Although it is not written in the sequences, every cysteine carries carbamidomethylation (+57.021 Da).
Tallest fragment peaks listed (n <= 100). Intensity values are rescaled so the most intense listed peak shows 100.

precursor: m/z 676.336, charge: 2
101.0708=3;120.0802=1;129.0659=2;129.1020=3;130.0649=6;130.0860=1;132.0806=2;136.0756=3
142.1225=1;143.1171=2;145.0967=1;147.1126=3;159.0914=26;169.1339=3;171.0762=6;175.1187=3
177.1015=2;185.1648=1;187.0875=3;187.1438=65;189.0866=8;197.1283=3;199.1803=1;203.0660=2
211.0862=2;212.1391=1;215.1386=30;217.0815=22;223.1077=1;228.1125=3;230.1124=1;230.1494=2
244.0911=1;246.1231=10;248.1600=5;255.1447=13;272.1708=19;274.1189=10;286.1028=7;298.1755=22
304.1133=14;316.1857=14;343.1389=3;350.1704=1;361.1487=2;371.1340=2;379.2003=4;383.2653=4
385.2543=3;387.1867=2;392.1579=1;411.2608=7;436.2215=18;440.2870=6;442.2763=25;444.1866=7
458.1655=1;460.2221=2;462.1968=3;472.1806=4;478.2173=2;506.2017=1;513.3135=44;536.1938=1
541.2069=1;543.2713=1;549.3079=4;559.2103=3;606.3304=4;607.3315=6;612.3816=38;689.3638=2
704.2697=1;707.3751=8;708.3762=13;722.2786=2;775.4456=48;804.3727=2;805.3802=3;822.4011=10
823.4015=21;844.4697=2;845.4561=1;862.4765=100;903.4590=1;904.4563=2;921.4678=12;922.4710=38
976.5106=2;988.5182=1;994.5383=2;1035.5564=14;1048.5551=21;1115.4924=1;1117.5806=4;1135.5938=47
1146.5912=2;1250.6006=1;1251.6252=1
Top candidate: TDSWSYVAGLPR
Confidence: 99%
Modified residues: none
Theoretical neutral mass: 1350.6568 Da
Share of listed intensity explained: 55%
Bonds covered: 10 of 11
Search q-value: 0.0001
Fragment matches: 175.1187 is y1, 272.1708 is y2, 385.2543 is y3, 442.2763 is y4, 513.3135 is y5, 612.3816 is y6, 775.4456 is y7, 862.4765 is y8, 1048.5551 is y9, 1135.5938 is y10, 217.0815 is b2, 304.1133 is b3, 255.1447 is y2-NH3, 844.4697 is y8-H2O, 845.4561 is y8-NH3, 1117.5806 is y10-H2O, 286.1028 is b3-H2O, 472.1806 is b4-H2O, 559.2103 is b5-H2O, 722.2786 is b6-H2O, 189.0866 is a2, 101.0708 is internal AG-CO, 129.0659 is internal AG, 203.0660 is internal DS, 246.1231 is internal SW-CO, 274.1189 is internal SW, 343.1389 is internal SWS-H2O, 350.1704 is internal SYV, 361.1487 is internal SWS, 136.0756 is immonium Y, 159.0914 is immonium W

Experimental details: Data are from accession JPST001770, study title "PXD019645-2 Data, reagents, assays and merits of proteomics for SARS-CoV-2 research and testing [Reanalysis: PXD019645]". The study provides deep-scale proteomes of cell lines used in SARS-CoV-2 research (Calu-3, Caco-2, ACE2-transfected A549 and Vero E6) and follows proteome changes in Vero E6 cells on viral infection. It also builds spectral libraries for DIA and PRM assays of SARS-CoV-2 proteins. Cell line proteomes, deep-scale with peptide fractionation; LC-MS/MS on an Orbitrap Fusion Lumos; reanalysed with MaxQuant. Digestion of the proteins employed trypsin. Instrument: Orbitrap Fusion Lumos.